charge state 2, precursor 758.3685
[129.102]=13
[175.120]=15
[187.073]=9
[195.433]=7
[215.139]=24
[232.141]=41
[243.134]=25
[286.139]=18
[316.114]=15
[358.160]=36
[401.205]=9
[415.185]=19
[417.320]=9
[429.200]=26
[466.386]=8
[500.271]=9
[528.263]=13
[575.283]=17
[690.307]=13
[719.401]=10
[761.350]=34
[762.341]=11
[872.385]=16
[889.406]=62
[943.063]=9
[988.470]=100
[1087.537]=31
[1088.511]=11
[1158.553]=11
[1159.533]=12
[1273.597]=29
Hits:
- IEDAVVQADEVDGR | confident, 99%
Formula: C62H102N18O26
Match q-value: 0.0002
Residues whose order the peaks leave open: I1-E2, E10-D12
Ion assignments: 175.120 is y1, 187.073 is internal DA, 215.139 is a2, 232.141 is y2, 243.134 is b2, 286.139 is internal DAV, 316.114 is internal EDA, 358.160 is b3, 401.205 is a4, 415.185 is internal EDAV, 429.200 is b4, 500.271 is a5, 528.263 is b5, 575.283 is y5, 690.307 is y6, 761.350 is y7, 872.385 is y8-NH3, 889.406 is y8, 988.470 is y9, 1087.537 is y10, 1158.553 is y11, 1273.597 is y12

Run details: Protein cleavage by trypsin. MS used: Q Exactive HF.